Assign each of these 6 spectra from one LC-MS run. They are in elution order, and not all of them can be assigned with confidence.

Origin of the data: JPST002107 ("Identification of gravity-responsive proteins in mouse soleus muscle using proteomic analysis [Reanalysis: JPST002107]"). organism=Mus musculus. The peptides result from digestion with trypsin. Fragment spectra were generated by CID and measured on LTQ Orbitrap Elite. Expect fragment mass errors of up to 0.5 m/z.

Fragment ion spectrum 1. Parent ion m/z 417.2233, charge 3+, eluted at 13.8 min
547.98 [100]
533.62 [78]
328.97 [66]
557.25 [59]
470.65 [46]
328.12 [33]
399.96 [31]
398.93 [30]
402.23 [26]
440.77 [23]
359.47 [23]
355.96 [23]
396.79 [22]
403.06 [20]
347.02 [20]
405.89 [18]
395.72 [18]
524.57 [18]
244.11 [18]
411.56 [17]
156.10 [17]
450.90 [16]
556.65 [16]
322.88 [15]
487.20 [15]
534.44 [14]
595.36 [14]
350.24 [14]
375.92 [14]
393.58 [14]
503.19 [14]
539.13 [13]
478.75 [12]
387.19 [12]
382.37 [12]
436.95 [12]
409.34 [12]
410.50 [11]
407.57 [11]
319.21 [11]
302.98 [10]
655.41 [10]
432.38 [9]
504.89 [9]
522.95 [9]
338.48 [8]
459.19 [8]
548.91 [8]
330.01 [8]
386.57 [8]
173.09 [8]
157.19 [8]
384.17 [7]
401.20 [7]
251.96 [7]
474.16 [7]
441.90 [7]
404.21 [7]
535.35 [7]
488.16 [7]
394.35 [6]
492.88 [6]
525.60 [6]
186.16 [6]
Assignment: ALK(cam)GPAPAHGHH
Posterior probability: 40%
Runners-up: (cam)-ALKGPAPAHGHH (confidence 35%); something else (confidence 25%)
Too few site-determining ions to place the modification firmly.
Annotated peaks (first sequence): 156.10 -> y1; 328.12 -> y6^2+; 347.02 -> b7^2+; 350.24 -> y3; 382.37 -> b8^2+; 440.77 -> y9^2+; 450.90 -> b9^2+; 487.20 -> y4; 533.62 -> y10^2+; 547.98 -> b11^2+; 595.36 -> b6; 655.41 -> y6

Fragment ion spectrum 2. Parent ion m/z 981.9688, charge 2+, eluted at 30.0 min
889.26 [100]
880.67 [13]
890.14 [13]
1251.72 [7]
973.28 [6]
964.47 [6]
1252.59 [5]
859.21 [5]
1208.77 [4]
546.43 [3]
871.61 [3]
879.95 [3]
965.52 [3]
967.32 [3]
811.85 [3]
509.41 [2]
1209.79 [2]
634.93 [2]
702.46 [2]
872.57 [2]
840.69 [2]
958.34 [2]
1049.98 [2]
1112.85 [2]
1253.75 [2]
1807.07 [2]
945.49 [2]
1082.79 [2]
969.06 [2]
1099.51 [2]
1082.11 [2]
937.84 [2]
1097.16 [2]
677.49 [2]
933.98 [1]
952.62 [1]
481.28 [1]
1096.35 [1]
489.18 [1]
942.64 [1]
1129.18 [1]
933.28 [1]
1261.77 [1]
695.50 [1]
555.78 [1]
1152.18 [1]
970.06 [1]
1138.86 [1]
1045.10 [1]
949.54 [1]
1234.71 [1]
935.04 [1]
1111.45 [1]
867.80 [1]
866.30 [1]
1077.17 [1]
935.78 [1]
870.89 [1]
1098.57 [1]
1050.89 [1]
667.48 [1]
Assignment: GEPGPSGLP(ox)GPP(ox)GERGGP(ox)GSR
Posterior probability: 35%
Runners-up: something else (confidence 65%)
Annotated peaks: 546.43 -> y6; 634.93 -> y13^2+; 702.46 -> y7; 811.85 -> y17^2+; 879.95 -> y19-H2O^2+; 889.26 -> y19^2+; 1251.72 -> y13-NH3; 1252.59 -> y13-NH3 isotope

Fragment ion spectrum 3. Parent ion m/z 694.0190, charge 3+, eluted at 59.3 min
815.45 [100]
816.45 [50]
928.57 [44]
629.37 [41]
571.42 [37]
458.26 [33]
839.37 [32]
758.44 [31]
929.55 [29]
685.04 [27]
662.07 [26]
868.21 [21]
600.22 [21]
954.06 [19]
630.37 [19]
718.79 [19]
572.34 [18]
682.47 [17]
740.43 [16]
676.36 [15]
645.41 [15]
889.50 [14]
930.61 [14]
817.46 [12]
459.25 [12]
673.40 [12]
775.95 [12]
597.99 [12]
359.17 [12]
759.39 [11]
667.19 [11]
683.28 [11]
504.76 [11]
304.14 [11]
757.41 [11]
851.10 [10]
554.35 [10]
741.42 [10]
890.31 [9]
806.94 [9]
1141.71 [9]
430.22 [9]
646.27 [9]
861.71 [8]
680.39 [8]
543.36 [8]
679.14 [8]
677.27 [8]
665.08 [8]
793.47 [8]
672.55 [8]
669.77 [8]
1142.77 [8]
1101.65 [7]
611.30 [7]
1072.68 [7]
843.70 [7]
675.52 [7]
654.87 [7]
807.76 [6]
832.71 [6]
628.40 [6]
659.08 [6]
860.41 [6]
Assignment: (carb)-KHADTVAELGEQIDNLQR
Posterior probability: 40%
Runners-up: K(carb)HADTVAELGEQIDNLQR (confidence 40%); something else (confidence 20%)
Too few site-determining ions to place the modification firmly.
Annotated peaks (first sequence): 504.76 -> b9^2+; 597.99 -> b11^2+; 628.40 -> y5-NH3; 645.41 -> y5; 646.27 -> y5 isotope; 662.07 -> b12^2+; 718.79 -> b13^2+; 740.43 -> y6-H2O; 741.42 -> y6-H2O isotope; 758.44 -> y6; 759.39 -> y6 isotope; 775.95 -> b14^2+; 793.47 -> y14^2+; 832.71 -> b15^2+; 851.10 -> y15^2+; 889.50 -> b16^2+; 1072.68 -> y9

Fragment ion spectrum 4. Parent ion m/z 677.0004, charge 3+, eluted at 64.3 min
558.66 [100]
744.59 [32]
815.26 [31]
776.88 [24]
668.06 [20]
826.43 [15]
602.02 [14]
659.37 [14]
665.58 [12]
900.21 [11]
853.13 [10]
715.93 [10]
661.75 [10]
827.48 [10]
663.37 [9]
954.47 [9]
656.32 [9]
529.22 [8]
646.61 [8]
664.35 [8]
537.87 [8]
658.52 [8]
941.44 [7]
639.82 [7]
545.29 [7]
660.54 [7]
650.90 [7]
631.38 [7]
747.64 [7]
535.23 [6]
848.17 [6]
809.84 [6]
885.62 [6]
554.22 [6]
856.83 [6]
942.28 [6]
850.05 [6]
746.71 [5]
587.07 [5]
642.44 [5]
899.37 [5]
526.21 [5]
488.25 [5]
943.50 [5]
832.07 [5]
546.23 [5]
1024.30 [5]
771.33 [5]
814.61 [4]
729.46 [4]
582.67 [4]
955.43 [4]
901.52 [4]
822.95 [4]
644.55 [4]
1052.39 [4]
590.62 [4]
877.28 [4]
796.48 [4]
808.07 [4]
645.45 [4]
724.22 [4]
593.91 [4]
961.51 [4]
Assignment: ENQKNFSLLQYQC(cam)DLK isolated at M+1
Posterior probability: 99%
Monoisotopic mass: 2026.9782 Da; Cleavages seen: 5 of 15; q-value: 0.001
Annotated peaks: 535.23 -> y4; 602.02 -> b10^2+; 663.37 -> y5; 826.43 -> y6; 954.47 -> y7; 955.43 -> y7 isotope; 961.51 -> b8

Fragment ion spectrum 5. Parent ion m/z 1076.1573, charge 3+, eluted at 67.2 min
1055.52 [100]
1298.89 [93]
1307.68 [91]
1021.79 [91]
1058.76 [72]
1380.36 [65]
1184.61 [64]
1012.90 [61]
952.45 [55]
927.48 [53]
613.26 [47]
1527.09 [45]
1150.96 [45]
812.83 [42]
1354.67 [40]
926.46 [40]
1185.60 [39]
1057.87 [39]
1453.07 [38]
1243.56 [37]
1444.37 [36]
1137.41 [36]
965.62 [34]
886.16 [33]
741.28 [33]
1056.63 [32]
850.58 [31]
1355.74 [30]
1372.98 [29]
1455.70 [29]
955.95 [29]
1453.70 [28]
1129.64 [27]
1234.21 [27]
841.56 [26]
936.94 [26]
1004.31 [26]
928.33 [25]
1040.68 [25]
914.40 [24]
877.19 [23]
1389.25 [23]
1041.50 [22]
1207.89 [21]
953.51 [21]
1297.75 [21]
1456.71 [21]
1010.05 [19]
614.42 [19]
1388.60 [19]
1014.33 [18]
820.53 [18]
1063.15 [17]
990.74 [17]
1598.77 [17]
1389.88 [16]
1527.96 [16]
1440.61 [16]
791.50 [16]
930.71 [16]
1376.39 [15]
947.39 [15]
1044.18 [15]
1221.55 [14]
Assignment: C(cam)N(deam)TTPHQIPQEEYTATGLEENAQYQFR
Posterior probability: 35%
Runners-up: C(cam)NTTPHQIPQEEYTATGLEENAQYQFR isolated at M+1 (confidence 25%); C(cam)NTTPHQ(deam)IPQEEYTATGLEENAQYQFR (confidence 15%); C(cam)NTTPHQIPQ(deam)EEYTATGLEENAQYQFR (confidence 5%); something else (confidence 20%)
Annotated peaks (first sequence): 613.26 -> y4; 614.42 -> y4 isotope; 741.28 -> y5; 791.50 -> b13-H2O^2+; 926.46 -> y7; 936.94 -> b16^2+; 965.62 -> b17^2+; 1021.79 -> b18^2+; 1055.52 -> y8; 1056.63 -> y8 isotope; 1137.41 -> y19^2+; 1150.96 -> b20^2+; 1184.61 -> y9; 1185.60 -> y9 isotope; 1207.89 -> b21^2+; 1243.56 -> b22^2+; 1297.75 -> y10; 1307.68 -> b11 or b23^2+; 1354.67 -> y11; 1355.74 -> y11 isotope; 1389.25 -> b24^2+; 1453.07 -> b25^2+; 1455.70 -> y12; 1456.71 -> y12 isotope; 1527.09 -> b26^2+

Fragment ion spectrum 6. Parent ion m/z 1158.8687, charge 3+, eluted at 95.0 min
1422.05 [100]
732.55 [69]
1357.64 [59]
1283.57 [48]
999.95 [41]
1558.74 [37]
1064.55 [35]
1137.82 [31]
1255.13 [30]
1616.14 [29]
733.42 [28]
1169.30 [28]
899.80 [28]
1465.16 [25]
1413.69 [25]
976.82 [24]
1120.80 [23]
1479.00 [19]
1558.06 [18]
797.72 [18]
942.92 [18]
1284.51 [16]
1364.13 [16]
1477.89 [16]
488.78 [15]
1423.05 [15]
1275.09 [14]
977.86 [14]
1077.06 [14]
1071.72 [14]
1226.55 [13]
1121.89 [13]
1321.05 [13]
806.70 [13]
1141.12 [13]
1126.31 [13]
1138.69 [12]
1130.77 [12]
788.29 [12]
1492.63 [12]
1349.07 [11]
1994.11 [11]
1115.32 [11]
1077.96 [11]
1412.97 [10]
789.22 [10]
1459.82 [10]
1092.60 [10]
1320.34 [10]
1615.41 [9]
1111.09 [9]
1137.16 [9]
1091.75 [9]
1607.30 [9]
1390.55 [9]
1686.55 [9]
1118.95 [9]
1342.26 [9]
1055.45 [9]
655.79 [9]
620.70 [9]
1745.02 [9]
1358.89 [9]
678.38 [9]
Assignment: NMNC(cam)IEM(ox)GGNPLENSGFEPGAFDGLKLN(deam)YLR
Posterior probability: 20%
Runners-up: NMNC(cam)IEM(ox)GGNPLEN(deam)SGFEPGAFDGLKLNYLR (confidence 10%); NM(ox)NC(cam)IEMGGNPLEN(deam)SGFEPGAFDGLKLNYLR (confidence 10%); something else (confidence 60%)
Too few site-determining ions to place the modification firmly.
Annotated peaks (first sequence): 655.79 -> y11^2+; 797.72 -> y14^2+; 899.80 -> y16^2+; 942.92 -> y17^2+; 999.95 -> y18^2+; 1064.55 -> y19^2+; 1092.60 -> y9; 1118.95 -> b21^2+; 1226.55 -> y22^2+; 1255.13 -> y23^2+; 1283.57 -> y24^2+; 1357.64 -> y25^2+; 1422.05 -> y26^2+; 1558.06 -> y28^2+; 1615.41 -> y29^2+